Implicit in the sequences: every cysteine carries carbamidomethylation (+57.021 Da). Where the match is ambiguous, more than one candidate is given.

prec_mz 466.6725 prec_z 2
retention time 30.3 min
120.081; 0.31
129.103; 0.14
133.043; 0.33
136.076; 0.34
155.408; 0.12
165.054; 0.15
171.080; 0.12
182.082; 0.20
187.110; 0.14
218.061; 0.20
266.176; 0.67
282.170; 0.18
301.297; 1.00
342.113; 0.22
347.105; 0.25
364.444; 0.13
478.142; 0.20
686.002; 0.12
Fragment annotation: y1 +Y = 182.082, y2 +C = 342.113, b2 +GC = 218.061, b3 +E = 347.105, b4 +M = 478.142, imm. C(cam) = 133.043, imm. Y = 136.076
Putative peptide: GCEMICY [very strong]
PTMs: only the fixed ones
Molecular formula: C37H57N9O13S3
Mass error: +7.1 ppm
Matched intensity: 36%
Bonds covered: 5 of 6
Taxon: Homo sapiens

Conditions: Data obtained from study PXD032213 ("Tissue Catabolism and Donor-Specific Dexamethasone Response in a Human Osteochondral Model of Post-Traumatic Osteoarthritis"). Derived from Homo sapiens. Sample conditions: material: explant culture medium; clinical group: normal (Collins grade 0-1); treatment: no treatment; time: pooled medium days 3-21; medium: low-glucose phenol red-free DMEM. Enzyme used for proteolysis: trypsin. Peptides were fragmented with HCD and the spectra were recorded on Q Exactive HF-X.